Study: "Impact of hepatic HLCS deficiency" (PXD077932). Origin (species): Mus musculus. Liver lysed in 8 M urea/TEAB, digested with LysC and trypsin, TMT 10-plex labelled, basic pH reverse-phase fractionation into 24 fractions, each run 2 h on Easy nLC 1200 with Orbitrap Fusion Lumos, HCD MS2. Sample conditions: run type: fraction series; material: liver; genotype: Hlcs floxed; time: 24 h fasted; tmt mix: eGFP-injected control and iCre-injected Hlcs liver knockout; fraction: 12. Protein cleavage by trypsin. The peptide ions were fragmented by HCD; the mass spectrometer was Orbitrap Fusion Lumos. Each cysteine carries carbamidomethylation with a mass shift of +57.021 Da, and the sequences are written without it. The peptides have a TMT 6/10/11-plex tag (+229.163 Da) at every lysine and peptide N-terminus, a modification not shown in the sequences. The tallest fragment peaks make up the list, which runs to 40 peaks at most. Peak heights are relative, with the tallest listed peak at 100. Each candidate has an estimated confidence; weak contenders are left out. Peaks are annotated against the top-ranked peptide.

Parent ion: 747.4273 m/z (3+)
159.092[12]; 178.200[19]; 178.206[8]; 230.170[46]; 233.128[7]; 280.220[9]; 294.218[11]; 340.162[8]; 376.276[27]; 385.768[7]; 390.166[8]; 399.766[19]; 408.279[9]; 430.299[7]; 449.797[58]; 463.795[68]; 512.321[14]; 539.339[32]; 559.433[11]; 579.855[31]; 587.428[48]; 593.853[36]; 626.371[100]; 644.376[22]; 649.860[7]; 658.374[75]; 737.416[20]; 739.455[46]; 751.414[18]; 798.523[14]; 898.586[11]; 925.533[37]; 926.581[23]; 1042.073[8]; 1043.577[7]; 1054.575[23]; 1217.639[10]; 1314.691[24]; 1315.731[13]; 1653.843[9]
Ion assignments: Imm-W = 159.092 | tag ion = 230.170 | b1²⁺ = 294.218 | int. PNQ = 340.162 | y1 = 376.276 | int. PYE = 390.166 | b3²⁺ = 399.766 | b4²⁺ = 463.795 | b5²⁺ = 512.321 | y2 = 539.339 | a1 = 559.433 | b1 = 587.428 | b6²⁺ = 593.853 | y3 = 626.371 | b7-NH3²⁺ = 649.860 | b7²⁺ = 658.374 | y4 = 739.455 | b8²⁺ = 751.414 | b3 = 798.523 | a4 = 898.586 | y5 = 925.533 | b4 = 926.581 | y6 = 1054.575 | y7 = 1217.639 | y8 = 1314.691 | b7 = 1315.731 | y11 = 1653.843
Interpretation: KPNQPYEWISYK, 99%
PTMs: only the fixed ones
Chemical formula: C98[13C]12H165N20[15N]3O26
Calculated mass: 2239.2610 Da
Matched intensity: 78%
Bond coverage: 10 of 11
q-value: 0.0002
Source protein: Long-chain-fatty-acid--CoA ligase 1 (Acsl1, P41216)
Residues: 114-125
Neutral mass: 2239.260 Da
Order not shown by the fragments: P2-N3